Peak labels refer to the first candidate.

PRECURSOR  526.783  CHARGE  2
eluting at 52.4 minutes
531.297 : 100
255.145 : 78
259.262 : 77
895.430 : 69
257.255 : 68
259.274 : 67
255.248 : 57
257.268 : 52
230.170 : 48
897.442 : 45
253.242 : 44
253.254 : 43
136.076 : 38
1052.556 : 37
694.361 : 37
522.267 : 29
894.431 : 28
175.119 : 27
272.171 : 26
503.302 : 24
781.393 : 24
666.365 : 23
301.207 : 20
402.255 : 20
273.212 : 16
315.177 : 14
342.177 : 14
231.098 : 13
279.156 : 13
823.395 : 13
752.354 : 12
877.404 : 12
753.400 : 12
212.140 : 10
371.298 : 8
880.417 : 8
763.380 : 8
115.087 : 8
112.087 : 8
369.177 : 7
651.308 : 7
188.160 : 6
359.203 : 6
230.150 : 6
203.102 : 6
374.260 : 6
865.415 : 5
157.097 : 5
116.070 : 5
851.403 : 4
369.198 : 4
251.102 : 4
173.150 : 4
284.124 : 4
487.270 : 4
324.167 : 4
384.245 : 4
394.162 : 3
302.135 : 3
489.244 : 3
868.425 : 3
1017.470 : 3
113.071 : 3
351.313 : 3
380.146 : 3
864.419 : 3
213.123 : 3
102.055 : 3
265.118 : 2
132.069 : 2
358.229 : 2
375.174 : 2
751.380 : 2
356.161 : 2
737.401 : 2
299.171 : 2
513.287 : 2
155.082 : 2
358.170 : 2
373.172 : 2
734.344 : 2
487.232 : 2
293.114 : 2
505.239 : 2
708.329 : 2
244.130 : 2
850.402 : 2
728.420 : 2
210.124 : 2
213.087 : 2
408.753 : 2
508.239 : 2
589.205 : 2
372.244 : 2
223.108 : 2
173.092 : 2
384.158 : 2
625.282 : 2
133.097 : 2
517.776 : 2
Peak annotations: 175.119 y1 +R | 272.171 y2 +P | 359.203 y3 +S | 522.267 y4 +Y | 651.308 y5 +E | 752.354 y6 +T | 301.207 b1 +[TMT6plex]-A | 402.255 b2 +T | 531.297 b3 +E | 694.361 b4 +Y | 781.393 b5 +S | 255.145 y2-NH3 | 342.177 y3-NH3 | 505.239 y4-NH3 | 734.344 y6-H2O | 384.245 b2-H2O | 513.287 b3-H2O | 763.380 b5-H2O | 273.212 a1 | 374.260 a2 | 503.302 a3 | 666.365 a4 | 753.400 a5 | 517.776 p-H2O²⁺ | 1052.556 p | 380.146 int EYS | 394.162 int TEY | 102.055 immonium E | 112.087 immonium R-NH3 | 136.076 immonium Y | 230.170 intact tag
Interpretation: [TMT6plex]-ATEYSPR - 99%
Mods: a TMT 6/10/11-plex tag on the N-terminus | Formula: C43[13C]4H74N11[15N]O15 | Calculated mass: 1051.5501 Da | Protein: Holocytochrome c-type synthase (MGAL_10B008283, A0A8B6BJJ8) | Position in protein: 169-175 | Taxon: Mytilus galloprovincialis | Observed mass: 1051.551 Da | Stretches of unproven order: none

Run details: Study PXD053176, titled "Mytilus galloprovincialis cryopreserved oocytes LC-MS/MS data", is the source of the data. Organism(s): Mytilus galloprovincialis. Recorded for this sample: material: oocytes; multiplexed conditions: seawater control, DMSO 1.5 M, ethylene glycol 1.5 M, each cryoprotectant with flash freezing or monitored slow freezing; fraction: 2. The digestion used trypsin. What were the spectra measured on? LTQ Orbitrap Elite.